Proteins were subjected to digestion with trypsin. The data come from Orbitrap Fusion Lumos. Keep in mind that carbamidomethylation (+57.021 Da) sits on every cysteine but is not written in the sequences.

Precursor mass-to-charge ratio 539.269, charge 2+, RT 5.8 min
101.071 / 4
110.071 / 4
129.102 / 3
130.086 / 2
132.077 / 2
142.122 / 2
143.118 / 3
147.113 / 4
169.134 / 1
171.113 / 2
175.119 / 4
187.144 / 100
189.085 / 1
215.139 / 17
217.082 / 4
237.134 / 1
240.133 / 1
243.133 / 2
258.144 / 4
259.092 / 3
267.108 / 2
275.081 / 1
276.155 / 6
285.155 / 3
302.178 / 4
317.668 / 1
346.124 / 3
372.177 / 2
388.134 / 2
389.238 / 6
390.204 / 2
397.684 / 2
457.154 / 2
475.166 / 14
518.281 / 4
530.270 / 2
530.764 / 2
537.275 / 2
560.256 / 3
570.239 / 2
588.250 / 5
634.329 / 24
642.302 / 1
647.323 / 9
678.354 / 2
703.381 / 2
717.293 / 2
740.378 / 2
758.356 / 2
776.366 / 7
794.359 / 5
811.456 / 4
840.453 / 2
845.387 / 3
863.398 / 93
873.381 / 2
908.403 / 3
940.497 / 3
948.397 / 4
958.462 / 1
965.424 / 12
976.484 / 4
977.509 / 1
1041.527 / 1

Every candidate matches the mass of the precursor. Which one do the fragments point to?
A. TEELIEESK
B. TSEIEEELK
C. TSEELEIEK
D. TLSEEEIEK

(D)
Matched b and y ions by option: 2 for A, 7 for B, 7 for C and 10 for D.

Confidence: secure
Interpreted peaks: 147.113 = y1 +K, 276.155 = y2 +E, 389.238 = y3 +I, 518.281 = y4 +E, 647.323 = y5 +E, 776.366 = y6 +E, 863.398 = y7 +S, 976.484 = y8 +L, 215.139 = b2 +TL, 560.256 = b5 +SEE, 129.102 = y1-H2O, 130.086 = y1-NH3, 258.144 = y2-H2O, 758.356 = y6-H2O, 845.387 = y7-H2O, 187.144 = a2, 189.085 = int SE-CO, 217.082 = int SE, 243.133 = int EI, 259.092 = int EE, 346.124 = int SEE, 372.177 = int EEI, 388.134 = int EEE, 475.166 = int SEEE